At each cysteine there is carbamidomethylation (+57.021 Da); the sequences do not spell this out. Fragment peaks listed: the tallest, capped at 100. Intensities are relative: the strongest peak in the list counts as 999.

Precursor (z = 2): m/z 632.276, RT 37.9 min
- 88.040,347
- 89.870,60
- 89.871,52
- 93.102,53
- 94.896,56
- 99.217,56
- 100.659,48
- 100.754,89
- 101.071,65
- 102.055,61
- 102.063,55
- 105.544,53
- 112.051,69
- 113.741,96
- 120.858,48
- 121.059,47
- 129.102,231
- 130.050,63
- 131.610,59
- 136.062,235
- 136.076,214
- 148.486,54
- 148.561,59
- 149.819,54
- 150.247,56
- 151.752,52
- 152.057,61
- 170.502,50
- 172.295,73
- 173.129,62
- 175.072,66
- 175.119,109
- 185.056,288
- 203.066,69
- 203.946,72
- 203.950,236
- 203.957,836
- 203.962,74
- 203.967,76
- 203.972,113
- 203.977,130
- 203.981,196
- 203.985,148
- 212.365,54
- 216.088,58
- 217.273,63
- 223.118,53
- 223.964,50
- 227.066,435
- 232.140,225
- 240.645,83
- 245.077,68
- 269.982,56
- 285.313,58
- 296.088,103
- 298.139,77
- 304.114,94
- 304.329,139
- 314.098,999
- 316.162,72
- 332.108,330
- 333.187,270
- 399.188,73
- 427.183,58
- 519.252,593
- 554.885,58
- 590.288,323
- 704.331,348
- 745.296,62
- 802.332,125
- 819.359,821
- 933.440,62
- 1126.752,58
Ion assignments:
m/z 175.119: y(1)
m/z 232.140: y(2)
m/z 333.187: y(3)
m/z 519.252: y(5)
m/z 590.288: y(6)
m/z 704.331: y(7)
m/z 819.359: y(8)
m/z 130.050: b(1)
m/z 245.077: b(2)
m/z 332.108: b(3)
m/z 745.296: b(7)
m/z 316.162: y(3)-NH3
m/z 227.066: b(2)-H2O
m/z 314.098: b(3)-H2O
m/z 427.183: b(4)-H2O
m/z 102.055: a(1)
m/z 304.114: a(3)
m/z 175.072: int. DS-CO
m/z 185.056: int. DS-H2O
m/z 203.066: int. DS
m/z 88.040: imm. D
Possible peptides:
1. (ac)-SDSLDNAGETGR: very high
PTMs: acetylation on the N-terminus
Chemical formula: C48H78N16O24
Calculated mass: 1262.5375 Da
Share of listed intensity explained: 52%
Bond coverage: 10 of 11

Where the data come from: The peptides come from proteins digested with trypsin. The mass spectrometer used for acquisition was Q Exactive.